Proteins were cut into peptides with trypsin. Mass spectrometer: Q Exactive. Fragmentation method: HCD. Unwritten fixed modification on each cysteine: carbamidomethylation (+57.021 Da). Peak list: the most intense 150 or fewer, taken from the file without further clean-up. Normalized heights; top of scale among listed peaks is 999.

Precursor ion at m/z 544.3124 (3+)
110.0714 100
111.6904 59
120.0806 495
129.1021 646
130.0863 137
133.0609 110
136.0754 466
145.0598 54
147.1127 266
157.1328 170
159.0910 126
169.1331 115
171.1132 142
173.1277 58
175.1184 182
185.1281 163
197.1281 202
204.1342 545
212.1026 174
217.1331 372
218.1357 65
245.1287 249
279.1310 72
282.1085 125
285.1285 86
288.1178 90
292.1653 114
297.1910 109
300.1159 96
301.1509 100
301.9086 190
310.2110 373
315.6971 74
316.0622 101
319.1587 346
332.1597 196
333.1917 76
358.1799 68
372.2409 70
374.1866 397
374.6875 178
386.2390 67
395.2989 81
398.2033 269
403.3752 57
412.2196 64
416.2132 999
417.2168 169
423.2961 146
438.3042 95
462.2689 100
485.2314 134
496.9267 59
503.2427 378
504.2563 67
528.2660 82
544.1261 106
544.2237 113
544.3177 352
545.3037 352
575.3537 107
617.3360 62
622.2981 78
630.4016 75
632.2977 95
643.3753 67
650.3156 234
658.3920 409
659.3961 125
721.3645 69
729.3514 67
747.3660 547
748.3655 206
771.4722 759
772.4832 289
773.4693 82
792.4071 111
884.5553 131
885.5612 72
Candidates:
  LGYKPVLLPFSPN(+0.98)GK	99%
Matched intensity: 71%
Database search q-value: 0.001
Measured neutral mass: 1629.915 Da
Order not shown by the fragments: L1-G2, Y3-K4, P5-V6
Interpreted peaks: 147.1127 [y1], 204.1342 [y2], 319.1587 [y3], 416.2132 [y4], 503.2427 [y5], 650.3156 [y6], 747.3660 [y7], 374.1866 [y7²⁺], 171.1132 [b2], 462.2689 [b4], 658.3920 [b6], 771.4722 [b7], 386.2390 [b7²⁺], 884.5553 [b8], 129.1021 [y1-H2O], 130.0863 [y1-NH3], 301.1509 [y3-H2O], 398.2033 [y4-H2O], 485.2314 [y5-H2O], 632.2977 [y6-H2O], 729.3514 [y7-H2O], 169.1331 [internal-PV-CO], 197.1281 [internal-PV], 217.1331 [internal-PF-CO], 245.1287 [internal-PF], 282.1085 [internal-SPN(+0.98)-H2O], 292.1653 [internal-YK], 300.1159 [internal-SPN(+0.98)], 310.2110 [internal-PVL], 332.1597 [internal-PFS], 423.2961 [internal-PVLL], 438.3042 [internal-KPVL], 120.0806 [imm F], 136.0754 [imm Y], 218.1357 [internal-PF-CO M+1], 374.6875 [y7²⁺ M+1], 417.2168 [y4 M+1], 659.3961 [b6 M+1], 748.3655 [y7 M+1], 885.5612 [b8 M+1]